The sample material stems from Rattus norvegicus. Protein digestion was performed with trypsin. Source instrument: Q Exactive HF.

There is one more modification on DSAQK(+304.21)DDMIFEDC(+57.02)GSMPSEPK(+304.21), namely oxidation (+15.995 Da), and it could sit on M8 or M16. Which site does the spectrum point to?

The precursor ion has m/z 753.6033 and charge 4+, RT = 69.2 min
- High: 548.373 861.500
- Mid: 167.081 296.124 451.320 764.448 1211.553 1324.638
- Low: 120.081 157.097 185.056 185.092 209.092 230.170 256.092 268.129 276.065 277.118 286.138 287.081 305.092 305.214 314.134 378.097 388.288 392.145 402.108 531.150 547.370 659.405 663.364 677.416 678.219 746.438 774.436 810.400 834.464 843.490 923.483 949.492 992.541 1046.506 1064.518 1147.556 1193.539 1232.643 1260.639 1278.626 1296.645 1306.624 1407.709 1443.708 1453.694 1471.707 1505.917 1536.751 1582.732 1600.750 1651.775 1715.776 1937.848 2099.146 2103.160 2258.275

M8, not M16, is consistent with b8 at 1211.553, b9 at 1324.638 and b10 at 1471.707. The site is M8: DSAQK(+304.21)DDM(+15.99)IFEDC(+57.02)GSMPSEPK(+304.21).

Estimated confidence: near certain, 99%
Marked peaks: 120.081 [imm. F], 157.097 [int. PS-CO], 167.081 [int. PS-H2O], 185.056 [b2-H2O], 185.092 [int. PS], 256.092 [b3-H2O], 276.065 [int. DC(+57.02)], 277.118 [int. FE], 287.081 [int. C(+57.02)GS-H2O], 296.124 [int. PSE-H2O], 305.092 [int. C(+57.02)GS], 305.214 [intact tag], 314.134 [int. PSE], 378.097 [int. DDM(+15.99)], 392.145 [int. FED], 451.320 [y1], 548.373 [y2], 659.405 [y3-H2O], 663.364 [int. K(+304.21)DD], 677.416 [y3], 746.438 [y4-H2O], 764.448 [y4], 810.400 [int. K(+304.21)DDM(+15.99)], 834.464 [b5], 843.490 [y5-H2O], 861.500 [y5], 949.492 [b6], 992.541 [y6], 1046.506 [b7-H2O], 1064.518 [b7], 1147.556 [b8-CH4SO], 1193.539 [b8-H2O], 1211.553 [b8], 1260.639 [b9-CH4SO], 1278.626 [y9-H2O], 1296.645 [a9], 1306.624 [b9-H2O], 1324.638 [b9], 1407.709 [b10-CH4SO], 1443.708 [a10], 1453.694 [b10-H2O], 1471.707 [b10], 1536.751 [b11-CH4SO], 1582.732 [b11-H2O], 1600.750 [b11], 1651.775 [b12-CH4SO], 1715.776 [b12]